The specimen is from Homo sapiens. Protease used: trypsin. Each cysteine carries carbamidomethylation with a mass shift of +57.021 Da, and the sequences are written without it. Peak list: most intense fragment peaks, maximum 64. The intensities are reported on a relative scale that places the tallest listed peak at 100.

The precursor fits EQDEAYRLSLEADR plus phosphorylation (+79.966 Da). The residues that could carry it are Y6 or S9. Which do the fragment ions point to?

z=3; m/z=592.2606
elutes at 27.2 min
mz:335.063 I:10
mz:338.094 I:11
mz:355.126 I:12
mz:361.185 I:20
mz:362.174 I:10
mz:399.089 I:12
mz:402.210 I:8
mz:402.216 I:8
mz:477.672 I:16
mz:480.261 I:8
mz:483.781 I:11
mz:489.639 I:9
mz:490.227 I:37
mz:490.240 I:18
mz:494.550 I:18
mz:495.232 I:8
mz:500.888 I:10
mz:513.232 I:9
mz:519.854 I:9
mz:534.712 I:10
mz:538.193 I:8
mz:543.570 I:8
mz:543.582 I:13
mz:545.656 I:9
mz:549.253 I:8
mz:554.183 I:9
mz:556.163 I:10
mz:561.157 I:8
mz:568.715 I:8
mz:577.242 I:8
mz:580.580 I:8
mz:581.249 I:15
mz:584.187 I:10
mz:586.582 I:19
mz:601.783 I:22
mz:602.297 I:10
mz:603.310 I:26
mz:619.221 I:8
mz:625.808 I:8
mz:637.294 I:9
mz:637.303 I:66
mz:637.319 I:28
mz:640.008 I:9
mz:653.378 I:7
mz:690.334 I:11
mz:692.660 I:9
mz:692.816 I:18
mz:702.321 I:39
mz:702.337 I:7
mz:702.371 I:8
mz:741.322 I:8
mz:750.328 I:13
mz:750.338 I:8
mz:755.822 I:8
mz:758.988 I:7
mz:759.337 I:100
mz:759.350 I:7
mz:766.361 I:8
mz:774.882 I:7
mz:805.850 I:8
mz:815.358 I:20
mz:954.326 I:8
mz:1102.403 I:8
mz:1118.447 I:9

The location is Y6: EQDEAY(+79.97)RLSLEADR. Y6, not S9, is consistent with y(7)(2+) at 402.216, y(8)(2+) at 480.261 and y(6) at 690.334.

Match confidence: almost certain
Matched peaks: 361.185 y(3), 490.227 y(4), 603.310 y(5), 690.334 y(6), 402.216 y(7)(2+), 480.261 y(8)(2+), 601.783 y(9)(2+), 637.303 y(10)(2+), 759.337 y(12)(2+), 692.816 y(11)-H2O(2+), 750.328 y(12)-H2O(2+), 355.126 b(3)-H2O, 954.326 b(7)-H2O, 477.672 b(7)-H2O(2+), 534.712 b(8)-NH3(2+), 586.582 parent-NH3(3+)